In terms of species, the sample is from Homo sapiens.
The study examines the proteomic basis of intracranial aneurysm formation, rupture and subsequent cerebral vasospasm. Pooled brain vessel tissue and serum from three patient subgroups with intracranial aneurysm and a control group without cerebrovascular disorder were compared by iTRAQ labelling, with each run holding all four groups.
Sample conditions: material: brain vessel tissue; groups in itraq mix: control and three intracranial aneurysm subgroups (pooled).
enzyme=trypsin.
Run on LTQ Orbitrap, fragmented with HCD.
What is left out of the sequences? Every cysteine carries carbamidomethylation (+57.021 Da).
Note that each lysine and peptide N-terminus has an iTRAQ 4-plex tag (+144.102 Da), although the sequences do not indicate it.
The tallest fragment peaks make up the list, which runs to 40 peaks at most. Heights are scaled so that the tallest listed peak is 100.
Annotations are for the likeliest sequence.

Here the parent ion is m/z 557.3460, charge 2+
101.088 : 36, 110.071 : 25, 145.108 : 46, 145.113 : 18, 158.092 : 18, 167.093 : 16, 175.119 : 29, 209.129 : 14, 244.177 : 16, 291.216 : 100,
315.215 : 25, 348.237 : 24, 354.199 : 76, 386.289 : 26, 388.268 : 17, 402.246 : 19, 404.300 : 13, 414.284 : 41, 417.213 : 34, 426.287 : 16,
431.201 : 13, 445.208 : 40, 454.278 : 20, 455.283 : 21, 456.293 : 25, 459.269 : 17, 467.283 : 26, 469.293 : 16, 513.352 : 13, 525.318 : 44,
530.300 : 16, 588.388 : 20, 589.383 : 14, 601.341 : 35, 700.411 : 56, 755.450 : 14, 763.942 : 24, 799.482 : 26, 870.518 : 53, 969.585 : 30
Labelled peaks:
y1	175.12
y5	601.34
y6	700.41
y7	799.48
y8	870.52
b1	244.18
b2	315.22
b3	414.28
b4	513.35
b6	755.45
y1-NH3	158.09
a3	386.29
cleaved tag	145.11
Possible peptides:
- VAVVNQIAR [secure, 99%]
PTMs: only the fixed ones
Molecular formula: C46[13C]3H88N15[15N]O13
Monoisotopic mass: 1112.6788 Da
Share of listed intensity explained: 35%
Bond coverage: 6 of 8
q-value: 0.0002
Source protein: Spectrin beta chain, non-erythrocytic 1 (SPTBN1, Q01082)
Location: 905-913
Precursor neutral mass: 1112.677 Da
Order taken from the database: N5-Q6, I7-A8